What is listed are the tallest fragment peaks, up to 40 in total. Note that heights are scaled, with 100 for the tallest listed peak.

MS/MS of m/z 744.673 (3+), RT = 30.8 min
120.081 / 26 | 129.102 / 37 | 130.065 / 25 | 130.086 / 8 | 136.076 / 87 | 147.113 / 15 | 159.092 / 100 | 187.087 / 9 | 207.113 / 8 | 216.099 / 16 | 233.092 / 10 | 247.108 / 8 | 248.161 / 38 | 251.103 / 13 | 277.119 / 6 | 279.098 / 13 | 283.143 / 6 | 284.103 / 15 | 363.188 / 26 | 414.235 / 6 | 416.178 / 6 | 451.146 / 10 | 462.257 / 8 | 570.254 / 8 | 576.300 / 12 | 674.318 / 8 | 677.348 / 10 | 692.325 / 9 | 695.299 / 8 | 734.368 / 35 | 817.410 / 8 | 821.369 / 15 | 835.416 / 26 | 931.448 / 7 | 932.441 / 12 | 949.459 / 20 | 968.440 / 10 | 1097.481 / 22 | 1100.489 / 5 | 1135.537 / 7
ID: YDGDKIEFEWNTGTNVDTK (very strong)
Mods: none
Theoretical neutral mass: 2231.0019 Da
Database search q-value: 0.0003
Fragment annotation: imm F 120.081; y1-18 129.102; y1-17 130.086; imm Y 136.076; y1 147.113; imm W 159.092; internal NT 216.099; y2 248.161; a2 251.103; internal EF 277.119; b2 279.098; y3 363.188; internal GDKI 414.235; internal DGDK 416.178; b4 451.146; y4 462.257; y5 576.300; b6-18 674.318; y6 677.348; b6 692.325; y7 734.368; y8-18 817.410; b7 821.369; y8 835.416; y9-18 931.448; y9-17 932.441; y9 949.459; b8 968.440; b9 1097.481; y10 1135.537

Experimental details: Protease: trypsin. MS used: Q Exactive.